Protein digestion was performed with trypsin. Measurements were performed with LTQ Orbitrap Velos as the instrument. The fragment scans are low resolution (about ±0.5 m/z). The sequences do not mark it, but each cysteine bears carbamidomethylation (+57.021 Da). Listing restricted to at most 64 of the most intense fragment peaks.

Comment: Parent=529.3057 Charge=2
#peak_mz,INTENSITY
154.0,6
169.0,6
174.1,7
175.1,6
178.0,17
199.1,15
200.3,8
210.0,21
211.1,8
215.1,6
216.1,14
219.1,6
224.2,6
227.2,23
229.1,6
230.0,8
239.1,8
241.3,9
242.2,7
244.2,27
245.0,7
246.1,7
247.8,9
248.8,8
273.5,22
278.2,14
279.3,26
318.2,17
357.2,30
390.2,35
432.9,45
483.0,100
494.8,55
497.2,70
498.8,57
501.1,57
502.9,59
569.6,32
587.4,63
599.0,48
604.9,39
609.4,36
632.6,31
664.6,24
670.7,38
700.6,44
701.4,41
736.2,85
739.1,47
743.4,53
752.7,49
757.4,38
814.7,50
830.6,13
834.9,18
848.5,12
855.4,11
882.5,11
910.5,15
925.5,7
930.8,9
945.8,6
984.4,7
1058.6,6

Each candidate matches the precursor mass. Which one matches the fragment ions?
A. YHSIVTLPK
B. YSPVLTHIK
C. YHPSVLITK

(A)
Count of matched b and y ions: 9 for A, 0 for B and 2 for C.

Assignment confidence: near certain
Fragment ions:
244.2: y2
357.2: y3
230.0: y4^2
279.3: y5^2
670.7: y6
757.4: y7
501.1: b4
227.2: y2-NH3